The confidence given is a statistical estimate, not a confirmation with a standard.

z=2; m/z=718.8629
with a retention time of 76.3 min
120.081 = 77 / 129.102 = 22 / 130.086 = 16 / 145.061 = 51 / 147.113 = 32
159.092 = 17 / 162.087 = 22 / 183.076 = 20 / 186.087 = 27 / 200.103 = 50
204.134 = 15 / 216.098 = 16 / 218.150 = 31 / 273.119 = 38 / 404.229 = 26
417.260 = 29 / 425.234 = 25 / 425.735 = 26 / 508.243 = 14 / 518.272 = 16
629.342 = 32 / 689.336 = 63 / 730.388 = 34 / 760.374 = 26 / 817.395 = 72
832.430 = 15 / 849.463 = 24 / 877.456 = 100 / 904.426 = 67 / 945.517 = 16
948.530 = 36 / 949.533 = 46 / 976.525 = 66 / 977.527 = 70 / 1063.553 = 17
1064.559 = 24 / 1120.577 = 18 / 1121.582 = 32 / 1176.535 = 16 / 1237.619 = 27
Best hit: AQYEIQNSWLGK, probability 0.90
Molecular formula: C65H97N17O20; Calculated monoisotopic mass: 1435.7096 Da; Mass error: +1.2 ppm; Explained intensity: 17%; Bond coverage: 5 of 11; Order not shown by the fragments: A1-Q2, Y3-E4, Q6-L10
Assigned peaks:
120.081 = 77 [unknown] / 129.102 = 22 [y1-H2O] / 130.086 = 16 [y1-NH3] / 145.061 = 51 [unknown] / 147.113 = 32 [y1]
159.092 = 17 [immonium W] / 162.087 = 22 [unknown] / 183.076 = 20 [b2-NH3] / 186.087 = 27 [unknown] / 200.103 = 50 [b2]
204.134 = 15 [y2] / 216.098 = 16 [unknown] / 218.150 = 31 [unknown] / 273.119 = 38 [unknown] / 404.229 = 26 [unknown]
417.260 = 29 [unknown] / 425.234 = 25 [unknown] / 425.735 = 26 [unknown] / 508.243 = 14 [unknown] / 518.272 = 16 [unknown]
629.342 = 32 [unknown] / 689.336 = 63 [unknown] / 730.388 = 34 [unknown] / 760.374 = 26 [unknown] / 817.395 = 72 [unknown]
832.430 = 15 [y7] / 849.463 = 24 [unknown] / 877.456 = 100 [unknown] / 904.426 = 67 [unknown] / 945.517 = 16 [y8]
948.530 = 36 [unknown] / 949.533 = 46 [unknown] / 976.525 = 66 [unknown] / 977.527 = 70 [unknown] / 1063.553 = 17 [unknown]
1064.559 = 24 [unknown] / 1120.577 = 18 [unknown] / 1121.582 = 32 [unknown] / 1176.535 = 16 [unknown] / 1237.619 = 27 [y10]
Probably co-isolated: LFRPDTFVSGQSGAGNNWAK, 3+, precursor 718.03. Ions: y2 218.15, y3 404.23, b3 417.26, y4 518.27, b5 629.34, y6 689.34, b6 730.39, y7 760.37, y8 817.40, b7 877.46, y9 904.43, b8 976.53, b9 1063.55, b10 1120.58, y12 1176.54

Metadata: Sample species: Phaffia rhodozyma. Sample conditions: strain: CBS 6938; genotype: wild type; material: cells; time: 12 h culture; extract: K-ε-GG ubiquitin remnant peptide enrichment. Protease for the digest: trypsin. The instrument was Q Exactive HF-X, and the fragmentation method was HCD.